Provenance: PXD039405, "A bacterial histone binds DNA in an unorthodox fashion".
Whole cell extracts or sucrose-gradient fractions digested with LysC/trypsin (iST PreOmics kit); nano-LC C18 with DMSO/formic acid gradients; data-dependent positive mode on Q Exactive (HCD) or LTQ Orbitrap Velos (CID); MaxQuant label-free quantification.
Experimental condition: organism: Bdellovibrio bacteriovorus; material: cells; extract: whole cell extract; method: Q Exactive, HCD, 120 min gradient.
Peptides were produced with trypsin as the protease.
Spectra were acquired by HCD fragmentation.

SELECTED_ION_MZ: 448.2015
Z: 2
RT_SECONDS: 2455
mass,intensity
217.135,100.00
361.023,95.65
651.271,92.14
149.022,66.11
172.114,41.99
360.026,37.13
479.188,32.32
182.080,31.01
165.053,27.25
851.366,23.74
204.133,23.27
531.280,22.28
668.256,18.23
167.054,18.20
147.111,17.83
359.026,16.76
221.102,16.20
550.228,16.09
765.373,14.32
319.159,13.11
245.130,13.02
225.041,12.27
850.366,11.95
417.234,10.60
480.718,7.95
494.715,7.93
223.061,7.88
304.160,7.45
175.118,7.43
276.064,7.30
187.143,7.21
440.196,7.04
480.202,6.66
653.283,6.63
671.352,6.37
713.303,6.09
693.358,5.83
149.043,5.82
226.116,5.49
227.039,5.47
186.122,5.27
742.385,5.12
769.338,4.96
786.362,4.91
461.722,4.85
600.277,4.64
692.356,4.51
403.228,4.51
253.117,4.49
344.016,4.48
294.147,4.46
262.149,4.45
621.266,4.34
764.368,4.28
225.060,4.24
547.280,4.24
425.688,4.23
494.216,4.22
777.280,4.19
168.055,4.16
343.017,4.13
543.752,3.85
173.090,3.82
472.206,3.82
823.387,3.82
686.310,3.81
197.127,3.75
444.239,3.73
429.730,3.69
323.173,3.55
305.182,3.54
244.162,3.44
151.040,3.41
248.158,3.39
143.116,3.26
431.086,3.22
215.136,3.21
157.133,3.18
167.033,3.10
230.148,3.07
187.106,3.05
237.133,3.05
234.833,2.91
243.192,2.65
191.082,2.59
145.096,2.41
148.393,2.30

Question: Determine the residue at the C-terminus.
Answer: K, that is, lysine.

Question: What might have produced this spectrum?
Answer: MITAC(cam)DGK (high, 90%)

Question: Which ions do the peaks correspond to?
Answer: 147.11 is y1, 204.13 is y2, 319.16 is y3, 479.19 is y4, 550.23 is y5, 651.27 is y6, 245.13 is b2, 186.12 is y2-H2O, 187.11 is y2-NH3, 217.14 is a2

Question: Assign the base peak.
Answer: That's a2 at m/z 217.135, in other words the first 2 residues (MI), charge 1+, minus CO.

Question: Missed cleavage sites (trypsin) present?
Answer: No.

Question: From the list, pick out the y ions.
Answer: y1, y2, y3, y4, y5 and y6.